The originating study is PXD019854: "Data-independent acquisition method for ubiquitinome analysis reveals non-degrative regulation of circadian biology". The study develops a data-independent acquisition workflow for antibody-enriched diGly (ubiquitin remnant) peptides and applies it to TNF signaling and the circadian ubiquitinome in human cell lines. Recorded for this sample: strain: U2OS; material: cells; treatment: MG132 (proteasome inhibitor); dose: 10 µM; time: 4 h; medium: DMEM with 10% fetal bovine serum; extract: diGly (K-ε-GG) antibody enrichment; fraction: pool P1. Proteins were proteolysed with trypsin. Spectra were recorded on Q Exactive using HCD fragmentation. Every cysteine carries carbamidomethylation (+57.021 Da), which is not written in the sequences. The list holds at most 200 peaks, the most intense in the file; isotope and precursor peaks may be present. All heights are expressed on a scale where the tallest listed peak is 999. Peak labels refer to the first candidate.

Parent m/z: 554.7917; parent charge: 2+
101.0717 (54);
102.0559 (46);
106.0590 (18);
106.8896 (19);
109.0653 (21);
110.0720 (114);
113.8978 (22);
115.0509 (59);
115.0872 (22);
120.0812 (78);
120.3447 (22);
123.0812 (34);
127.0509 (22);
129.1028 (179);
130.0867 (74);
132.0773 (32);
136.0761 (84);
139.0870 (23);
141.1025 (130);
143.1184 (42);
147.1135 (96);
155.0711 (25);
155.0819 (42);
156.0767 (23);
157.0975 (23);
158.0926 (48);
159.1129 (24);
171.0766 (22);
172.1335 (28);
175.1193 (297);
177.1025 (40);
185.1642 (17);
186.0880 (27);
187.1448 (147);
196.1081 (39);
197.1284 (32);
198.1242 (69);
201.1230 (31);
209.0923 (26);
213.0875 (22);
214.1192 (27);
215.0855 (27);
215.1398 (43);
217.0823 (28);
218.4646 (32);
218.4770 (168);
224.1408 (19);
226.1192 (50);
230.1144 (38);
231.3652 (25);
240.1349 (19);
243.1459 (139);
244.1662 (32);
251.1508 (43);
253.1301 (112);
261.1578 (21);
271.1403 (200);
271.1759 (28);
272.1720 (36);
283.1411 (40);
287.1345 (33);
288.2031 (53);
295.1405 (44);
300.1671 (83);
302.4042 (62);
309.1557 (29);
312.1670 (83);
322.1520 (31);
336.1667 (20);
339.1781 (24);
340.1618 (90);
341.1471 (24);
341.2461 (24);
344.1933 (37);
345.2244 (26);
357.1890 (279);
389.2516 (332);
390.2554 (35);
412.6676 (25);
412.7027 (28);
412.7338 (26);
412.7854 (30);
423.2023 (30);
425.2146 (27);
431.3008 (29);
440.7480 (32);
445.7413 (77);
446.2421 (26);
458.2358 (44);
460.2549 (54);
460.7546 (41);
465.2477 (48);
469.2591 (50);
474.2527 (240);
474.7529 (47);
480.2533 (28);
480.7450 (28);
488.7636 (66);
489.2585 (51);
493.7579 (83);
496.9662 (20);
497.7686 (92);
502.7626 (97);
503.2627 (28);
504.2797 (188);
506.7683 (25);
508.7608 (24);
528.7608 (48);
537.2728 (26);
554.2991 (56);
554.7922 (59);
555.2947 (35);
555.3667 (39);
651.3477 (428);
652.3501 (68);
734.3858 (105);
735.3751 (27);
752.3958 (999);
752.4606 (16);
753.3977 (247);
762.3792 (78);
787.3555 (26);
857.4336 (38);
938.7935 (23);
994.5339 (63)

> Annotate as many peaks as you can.
175.1193 [y1 +R]; 288.2031 [y2 +L]; 389.2516 [y3 +T]; 504.2797 [y4 +D]; 651.3477 [y5 +F]; 752.3958 [y6 +T]; 994.5339 [y7 +K(gg)]; 497.7686 [y7++]; 357.1890 [b2 +NK(gg)]; 458.2358 [b3 +T]; 158.0926 [y1-NH3]; 271.1759 [y2-NH3]; 734.3858 [y6-H2O]; 735.3751 [y6-NH3]; 488.7636 [y7-H2O++]; 489.2585 [y7-NH3++]; 339.1781 [b2-H2O]; 340.1618 [b2-NH3]; 554.7922 [precursor++]; 187.1448 [int(TL-CO)]; 197.1284 [int(TL-H2O)]; 215.1398 [int(TL)]; 217.0823 [int(DT)]; 344.1933 [int(K(gg)T)]; 120.0812 [F immonium]; 390.2554 [y3 iso1]; 555.2947 [precursor++ iso1]; 652.3501 [y5 iso1]; 753.3977 [y6 iso1]

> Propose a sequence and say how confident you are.
NK(gg)TFDTLR (0.99)

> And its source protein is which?
ER membrane protein complex subunit 5 (MMGT1, Q8N4V1), residues 78 to 85.

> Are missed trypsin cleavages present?
Missed sites: 0.